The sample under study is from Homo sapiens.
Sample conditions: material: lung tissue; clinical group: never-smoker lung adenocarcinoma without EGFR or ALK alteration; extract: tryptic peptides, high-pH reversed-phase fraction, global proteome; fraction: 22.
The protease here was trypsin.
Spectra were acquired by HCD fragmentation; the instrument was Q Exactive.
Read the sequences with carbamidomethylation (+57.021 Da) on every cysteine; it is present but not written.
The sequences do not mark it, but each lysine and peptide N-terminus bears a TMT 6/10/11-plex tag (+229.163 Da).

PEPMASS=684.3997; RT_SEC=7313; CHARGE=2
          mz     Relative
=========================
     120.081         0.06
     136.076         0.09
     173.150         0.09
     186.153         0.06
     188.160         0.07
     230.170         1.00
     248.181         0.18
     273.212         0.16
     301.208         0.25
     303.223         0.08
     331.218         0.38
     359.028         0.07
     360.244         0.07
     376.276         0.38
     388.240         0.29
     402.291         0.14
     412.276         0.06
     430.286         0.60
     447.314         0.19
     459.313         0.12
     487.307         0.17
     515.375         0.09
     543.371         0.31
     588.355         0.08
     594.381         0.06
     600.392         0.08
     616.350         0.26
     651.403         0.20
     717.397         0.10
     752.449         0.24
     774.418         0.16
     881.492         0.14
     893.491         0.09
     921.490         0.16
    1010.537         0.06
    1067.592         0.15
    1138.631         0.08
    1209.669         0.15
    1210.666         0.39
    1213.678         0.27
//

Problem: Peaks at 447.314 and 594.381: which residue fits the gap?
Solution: The spacing of 147.067 matches phenylalanine (F), whose residue mass is 147.068.

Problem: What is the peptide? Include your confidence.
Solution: ASVETGFAK
How sure: 0.99

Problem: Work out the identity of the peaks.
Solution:
mz,ion
376.276,y1+
447.314,y2+
594.381,y3+
651.403,y4+
752.449,y5+
881.492,y6+
1067.592,y8+
301.208,b1+
388.240,b2+
487.307,b3+
616.350,b4+
717.397,b5+
774.418,b6+
921.490,b7+
430.286,y2-NH3+
273.212,a1+
360.244,a2+
459.313,a3+
588.355,a4+
893.491,a7+
120.081,immonium F
230.170,whole tag

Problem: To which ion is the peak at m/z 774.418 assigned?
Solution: The signal at m/z 774.418 is annotated b6+: the first 6 residues (ASVETG), charge 1+.

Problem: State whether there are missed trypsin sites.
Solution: No site was missed.

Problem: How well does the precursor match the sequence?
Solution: Referenced to the computed m/z of 684.4004, the error is -1.0 ppm.

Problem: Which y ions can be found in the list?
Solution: y1, y2, y3, y4, y5, y6 and y8.